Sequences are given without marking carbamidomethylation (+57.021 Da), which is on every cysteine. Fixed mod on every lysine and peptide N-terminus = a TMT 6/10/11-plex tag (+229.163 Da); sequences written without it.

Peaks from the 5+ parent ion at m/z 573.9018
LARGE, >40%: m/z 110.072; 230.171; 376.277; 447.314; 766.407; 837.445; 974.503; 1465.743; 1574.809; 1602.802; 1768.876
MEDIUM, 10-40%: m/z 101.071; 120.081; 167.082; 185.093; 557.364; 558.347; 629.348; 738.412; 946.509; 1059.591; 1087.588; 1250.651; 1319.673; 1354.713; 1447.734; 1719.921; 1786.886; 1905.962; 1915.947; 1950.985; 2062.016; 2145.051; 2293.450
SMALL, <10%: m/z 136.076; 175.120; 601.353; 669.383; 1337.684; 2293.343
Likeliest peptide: SGPSAHAHLYSQHPSFQTQQAK
Certainty: 0.99
Elemental formula: C121[13C]8H195N35[15N]2O37
Precursor error: +0.1 ppm
Share of listed intensity explained: 90%
Bonds covered: 13 of 21
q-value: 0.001
Protein: Zinc finger protein 687 (ZNF687, Q8N1G0)
Protein positions: 803-824
Neutral mass: 2864.473 Da
Order not shown by the fragments: S1-A5, P14-S15, F16-Q17, T18-Q20
Marked peaks: 376.277 -> y1+, 447.314 -> y2+, 946.509 -> y14++, 629.348 -> b5+, 766.407 -> b6+, 837.445 -> b7+, 974.503 -> b8+, 1087.588 -> b9+, 1250.651 -> b10+, 1337.684 -> b11+, 1465.743 -> b12+, 1602.802 -> b13+, 1786.886 -> b15+, 2062.016 -> b17+, 557.364 -> y3-H2O+, 558.347 -> y3-NH3+, 1319.673 -> b11-H2O+, 1447.734 -> b12-H2O+, 1768.876 -> b15-H2O+, 1915.947 -> b16-H2O+, 2145.051 -> b18-H2O+, 601.353 -> a5+, 738.412 -> a6+, 1059.591 -> a9+, 1574.809 -> a13+, 167.082 -> PS-H2O internal, 185.093 -> PS internal, 101.071 -> imm. Q, 110.072 -> imm. H, 120.081 -> imm. F, 136.076 -> imm. Y, 230.171 -> whole tag

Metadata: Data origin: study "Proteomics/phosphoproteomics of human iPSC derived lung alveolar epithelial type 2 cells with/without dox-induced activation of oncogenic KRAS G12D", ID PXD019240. The origin of the sample is Homo sapiens. Recorded for this sample: strain: iPSC line with NKX2-1 GFP and SFTPC tdTomato reporters; material: iPSC-derived alveolar epithelial type 2 cells; genotype: doxycycline-inducible KRAS G12D in AAVS1; extract: whole proteome; tmt mix: doxycycline vs vehicle. Cleaved with trypsin. For these measurements the instrument was Q Exactive HF-X. The software merged each recognised isotope cluster into one peak at charge 1.